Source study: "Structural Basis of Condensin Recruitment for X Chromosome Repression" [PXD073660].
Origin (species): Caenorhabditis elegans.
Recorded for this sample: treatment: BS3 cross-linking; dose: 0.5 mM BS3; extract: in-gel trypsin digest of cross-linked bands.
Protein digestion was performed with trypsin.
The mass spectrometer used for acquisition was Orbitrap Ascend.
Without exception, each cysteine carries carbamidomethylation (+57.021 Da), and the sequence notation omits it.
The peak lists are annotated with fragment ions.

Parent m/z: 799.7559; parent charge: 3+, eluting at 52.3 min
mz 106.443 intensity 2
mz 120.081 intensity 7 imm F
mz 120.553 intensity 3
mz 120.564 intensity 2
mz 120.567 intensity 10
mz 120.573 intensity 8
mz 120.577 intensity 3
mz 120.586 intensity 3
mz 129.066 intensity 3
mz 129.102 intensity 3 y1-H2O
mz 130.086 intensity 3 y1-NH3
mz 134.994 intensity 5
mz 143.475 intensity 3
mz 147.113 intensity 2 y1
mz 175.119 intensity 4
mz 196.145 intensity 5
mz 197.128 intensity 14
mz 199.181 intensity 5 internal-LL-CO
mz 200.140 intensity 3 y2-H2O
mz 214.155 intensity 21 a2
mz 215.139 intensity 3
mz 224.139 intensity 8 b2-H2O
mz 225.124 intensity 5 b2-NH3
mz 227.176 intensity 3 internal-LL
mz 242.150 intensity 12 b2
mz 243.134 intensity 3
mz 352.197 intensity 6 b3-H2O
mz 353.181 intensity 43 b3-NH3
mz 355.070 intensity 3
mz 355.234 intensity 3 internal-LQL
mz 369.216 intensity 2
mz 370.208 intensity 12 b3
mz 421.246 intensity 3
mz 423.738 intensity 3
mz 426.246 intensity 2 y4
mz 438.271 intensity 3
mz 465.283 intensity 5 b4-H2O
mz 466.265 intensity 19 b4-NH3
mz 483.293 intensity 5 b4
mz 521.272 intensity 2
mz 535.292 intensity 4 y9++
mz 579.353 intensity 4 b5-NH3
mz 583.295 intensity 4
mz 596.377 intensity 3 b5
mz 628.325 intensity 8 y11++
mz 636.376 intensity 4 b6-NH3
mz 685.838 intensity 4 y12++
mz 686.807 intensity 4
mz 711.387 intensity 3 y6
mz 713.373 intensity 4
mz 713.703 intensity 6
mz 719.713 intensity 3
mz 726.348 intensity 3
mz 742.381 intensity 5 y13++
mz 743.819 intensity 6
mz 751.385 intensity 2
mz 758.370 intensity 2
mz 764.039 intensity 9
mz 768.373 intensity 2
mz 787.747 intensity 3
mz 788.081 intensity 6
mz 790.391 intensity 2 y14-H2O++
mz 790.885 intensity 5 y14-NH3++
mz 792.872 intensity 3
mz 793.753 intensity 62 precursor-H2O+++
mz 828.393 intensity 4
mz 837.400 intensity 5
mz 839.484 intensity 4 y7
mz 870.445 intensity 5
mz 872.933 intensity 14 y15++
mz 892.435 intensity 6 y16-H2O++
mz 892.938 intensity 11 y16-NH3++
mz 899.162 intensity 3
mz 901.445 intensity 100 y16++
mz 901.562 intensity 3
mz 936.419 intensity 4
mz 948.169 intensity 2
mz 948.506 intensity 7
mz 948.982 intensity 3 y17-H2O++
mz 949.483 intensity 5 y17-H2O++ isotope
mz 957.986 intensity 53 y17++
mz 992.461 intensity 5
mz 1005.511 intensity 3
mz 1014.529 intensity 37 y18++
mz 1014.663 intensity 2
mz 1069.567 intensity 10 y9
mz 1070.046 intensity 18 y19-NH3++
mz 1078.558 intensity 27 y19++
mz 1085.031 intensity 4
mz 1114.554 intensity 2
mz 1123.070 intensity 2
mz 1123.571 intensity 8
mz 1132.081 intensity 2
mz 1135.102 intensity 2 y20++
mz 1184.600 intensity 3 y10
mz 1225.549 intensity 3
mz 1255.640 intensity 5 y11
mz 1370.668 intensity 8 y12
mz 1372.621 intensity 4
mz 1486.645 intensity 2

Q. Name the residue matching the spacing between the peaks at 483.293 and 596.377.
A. Observed 113.084, residue mass 113.084, matched to leucine or isoleucine (L/I).

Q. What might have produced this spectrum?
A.
#1 QLQLLGFNIDADTEKREHAAK - 99%

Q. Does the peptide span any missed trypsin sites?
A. Yes; the enzyme missed 2, after K15 and R16.